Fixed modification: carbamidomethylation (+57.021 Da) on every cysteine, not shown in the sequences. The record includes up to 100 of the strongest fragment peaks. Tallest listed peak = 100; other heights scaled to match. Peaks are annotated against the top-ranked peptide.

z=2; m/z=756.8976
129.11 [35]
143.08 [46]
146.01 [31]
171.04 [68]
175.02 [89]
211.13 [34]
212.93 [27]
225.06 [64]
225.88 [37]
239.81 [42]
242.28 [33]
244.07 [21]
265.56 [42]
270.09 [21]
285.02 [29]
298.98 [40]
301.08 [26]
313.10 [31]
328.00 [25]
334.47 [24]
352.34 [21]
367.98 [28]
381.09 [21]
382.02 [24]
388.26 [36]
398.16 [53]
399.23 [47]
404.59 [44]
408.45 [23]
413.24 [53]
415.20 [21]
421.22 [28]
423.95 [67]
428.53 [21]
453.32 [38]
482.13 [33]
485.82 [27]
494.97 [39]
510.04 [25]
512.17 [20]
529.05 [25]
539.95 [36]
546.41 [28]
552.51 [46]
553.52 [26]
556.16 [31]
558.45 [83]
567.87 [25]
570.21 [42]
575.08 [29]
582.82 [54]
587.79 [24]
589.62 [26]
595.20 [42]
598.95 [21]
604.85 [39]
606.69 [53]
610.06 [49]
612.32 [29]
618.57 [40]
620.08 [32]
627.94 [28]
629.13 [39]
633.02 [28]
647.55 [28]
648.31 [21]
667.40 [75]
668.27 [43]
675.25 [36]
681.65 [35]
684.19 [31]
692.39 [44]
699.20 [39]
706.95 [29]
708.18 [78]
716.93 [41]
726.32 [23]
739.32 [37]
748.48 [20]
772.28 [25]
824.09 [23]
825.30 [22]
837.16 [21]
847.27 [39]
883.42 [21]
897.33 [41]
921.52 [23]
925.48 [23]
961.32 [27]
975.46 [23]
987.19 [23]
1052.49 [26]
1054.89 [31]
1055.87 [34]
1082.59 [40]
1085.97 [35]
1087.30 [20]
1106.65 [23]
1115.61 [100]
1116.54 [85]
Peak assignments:
  1115.61 y10
  175.02 y1
  1116.54 y10 isotope
  558.45 y10++
  667.40 b7
  171.04 b2
  423.95 y7++
  398.16 b4
  413.24 y3-H2O
  143.08 a2
  552.51 b6
  1082.59 b11
  242.28 b3
  961.32 y8
  510.04 y9++
  381.09 b4-NH3
Possible peptides:
1) VAARPGDQSSLQQR	very high, 99%
Mods: none
Formula: C61H105N23O22
Calculated mass: 1511.7805 Da
Precursor error: +0.1 ppm
Matched intensity: 25%
Residues whose order the peaks leave open: V1-A2, Q8-L11

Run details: Derived from Rattus norvegicus. E18 rat cortical neurons (7 DIV) lysed; GST-14-3-3ε WT or K49E pull-down with FC-A, FC-NCPC or ethanol; acid elution, tryptic digestion, StageTip desalting; nanoLC Orbitrap Fusion DDA, HCD, ion-trap MS2. Recorded for this sample: material: cortical neuron lysate; time: 7 days in vitro; extract: GST-14-3-3 epsilon pull-down. Proteins were digested with trypsin. The mass spectrometer used for acquisition was Orbitrap Fusion. Fragments were measured at unit resolution, so match them within 0.5 m/z.